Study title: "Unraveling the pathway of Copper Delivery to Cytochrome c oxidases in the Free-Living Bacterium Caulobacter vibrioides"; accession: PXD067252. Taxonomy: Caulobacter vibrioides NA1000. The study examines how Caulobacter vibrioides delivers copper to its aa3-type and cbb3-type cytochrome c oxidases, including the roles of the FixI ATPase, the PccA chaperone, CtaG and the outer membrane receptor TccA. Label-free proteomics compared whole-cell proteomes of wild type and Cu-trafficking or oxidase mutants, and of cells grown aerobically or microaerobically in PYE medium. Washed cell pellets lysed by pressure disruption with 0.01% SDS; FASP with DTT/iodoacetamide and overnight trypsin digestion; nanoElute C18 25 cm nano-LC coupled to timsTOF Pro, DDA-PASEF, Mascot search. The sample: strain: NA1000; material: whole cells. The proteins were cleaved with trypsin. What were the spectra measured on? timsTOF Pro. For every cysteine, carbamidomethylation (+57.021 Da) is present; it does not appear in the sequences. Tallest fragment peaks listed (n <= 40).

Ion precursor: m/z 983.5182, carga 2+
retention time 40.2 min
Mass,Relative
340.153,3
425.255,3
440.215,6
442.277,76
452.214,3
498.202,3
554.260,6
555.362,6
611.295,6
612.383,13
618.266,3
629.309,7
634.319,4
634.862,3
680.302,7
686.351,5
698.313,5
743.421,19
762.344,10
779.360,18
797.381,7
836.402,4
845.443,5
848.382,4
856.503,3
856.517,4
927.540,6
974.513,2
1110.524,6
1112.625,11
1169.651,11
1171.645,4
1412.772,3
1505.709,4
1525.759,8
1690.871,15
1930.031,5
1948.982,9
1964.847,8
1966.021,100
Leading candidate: LYYNGSVGGQAIMGIPAVR
Estimated probability: 99%
Modifications: none
Monoisotopic mass: 1965.0142 Da
Precursor mass error: +3.9 ppm
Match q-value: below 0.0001
From protein: Molybdopterin-guanine dinucleotide biosynthesis protein A (CCNA_02098, A0A0H3C9I1)
Position in protein: 179-197
Residues the ladder does not order: L1-Y2, G5-S6, G9-Q10, P16-R19
Matched peaks:
m/z 425.255: y(4)-NH3
m/z 440.215: b(3)
m/z 442.277: y(4)
m/z 498.202: YYNG internal
m/z 554.260: b(4)
m/z 555.362: y(5)
m/z 612.383: y(6)
m/z 634.862: y(13)++
m/z 680.302: b(6)-H2O
m/z 698.313: b(6)
m/z 743.421: y(7)
m/z 779.360: b(7)-H2O
m/z 797.381: b(7)
m/z 836.402: b(8)-H2O
m/z 845.443: y(17)++
m/z 856.503: y(8)
m/z 927.540: y(9)
m/z 974.513: parent-H2O++
m/z 1110.524: b(11)
m/z 1112.625: y(11)
m/z 1169.651: y(12)
m/z 1412.772: y(15)
m/z 1966.021: parent